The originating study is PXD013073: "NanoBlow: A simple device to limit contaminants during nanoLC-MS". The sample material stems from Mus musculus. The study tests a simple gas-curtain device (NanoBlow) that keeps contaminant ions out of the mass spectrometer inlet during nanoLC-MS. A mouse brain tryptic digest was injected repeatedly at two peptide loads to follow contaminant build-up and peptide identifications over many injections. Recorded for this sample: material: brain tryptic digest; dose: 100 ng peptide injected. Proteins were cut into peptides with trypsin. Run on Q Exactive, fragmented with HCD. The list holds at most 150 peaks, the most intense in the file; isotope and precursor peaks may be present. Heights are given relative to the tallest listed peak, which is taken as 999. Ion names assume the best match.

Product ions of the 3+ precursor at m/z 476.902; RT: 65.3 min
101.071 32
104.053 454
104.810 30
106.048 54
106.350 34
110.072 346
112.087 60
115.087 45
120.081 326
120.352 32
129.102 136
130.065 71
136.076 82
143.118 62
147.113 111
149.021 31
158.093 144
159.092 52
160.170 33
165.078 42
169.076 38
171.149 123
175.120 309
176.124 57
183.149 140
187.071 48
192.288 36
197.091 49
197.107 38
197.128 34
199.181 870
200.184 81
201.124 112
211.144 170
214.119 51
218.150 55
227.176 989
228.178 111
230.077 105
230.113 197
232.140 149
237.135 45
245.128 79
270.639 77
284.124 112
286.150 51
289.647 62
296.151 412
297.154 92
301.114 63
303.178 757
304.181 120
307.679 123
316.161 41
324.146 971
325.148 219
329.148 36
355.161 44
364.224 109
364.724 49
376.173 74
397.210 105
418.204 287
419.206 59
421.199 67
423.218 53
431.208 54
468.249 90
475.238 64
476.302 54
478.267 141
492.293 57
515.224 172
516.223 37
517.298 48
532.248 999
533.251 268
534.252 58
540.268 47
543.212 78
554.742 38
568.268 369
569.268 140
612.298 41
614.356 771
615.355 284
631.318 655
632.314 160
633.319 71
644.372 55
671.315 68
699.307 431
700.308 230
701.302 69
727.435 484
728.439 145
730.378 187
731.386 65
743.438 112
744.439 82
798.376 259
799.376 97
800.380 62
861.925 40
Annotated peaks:
| m/z | ion |
|---|---|
| 104.053 | imm M |
| 110.072 | imm H |
| 112.087 | imm R-NH3 |
| 120.081 | imm F |
| 158.093 | y1-NH3 |
| 159.092 | imm W |
| 175.120 | y1 |
| 176.124 | y1 iso1 |
| 187.071 | DA internal |
| 214.119 | VN internal |
| 230.077 | ND internal |
| 232.140 | y2 |
| 245.128 | PF internal |
| 286.150 | y3-NH3 |
| 296.151 | a2 |
| 297.154 | a2 iso1 |
| 301.114 | NDA internal |
| 303.178 | y3 |
| 304.181 | y3 iso1 |
| 316.161 | y6^2 |
| 324.146 | b2 |
| 325.148 | b2 iso1 |
| 329.148 | VND internal |
| 418.204 | y4 |
| 419.206 | y4 iso1 |
| 421.199 | b3 |
| 431.208 | WPF internal |
| 475.238 | PFMV internal |
| 515.224 | y5-NH3 |
| 516.223 | y5-NH3 iso1 |
| 532.248 | y5 |
| 533.251 | y5 iso1 |
| 534.252 | y5 iso2 |
| 568.268 | b4 |
| 569.268 | b4 iso1 |
| 631.318 | y6 |
| 671.315 | a5 |
| 699.307 | b5 |
| 700.308 | b5 iso1 |
| 730.378 | y7 |
| 731.386 | y7 iso1 |
| 798.376 | b6 |
| 799.376 | b6 iso1 |
| 800.380 | b6 iso2 |
Peptide call: HWPFMVVNDAGR
Estimated probability: 0.99
Modifications: none
Elemental formula: C65H93N19O16S
Calculated mass: 1427.6768 Da
Backbone bonds with an ion: 10 of 11
From protein: Heat shock cognate 71 kDa protein (Hspa8, P63017)
Location: 89-100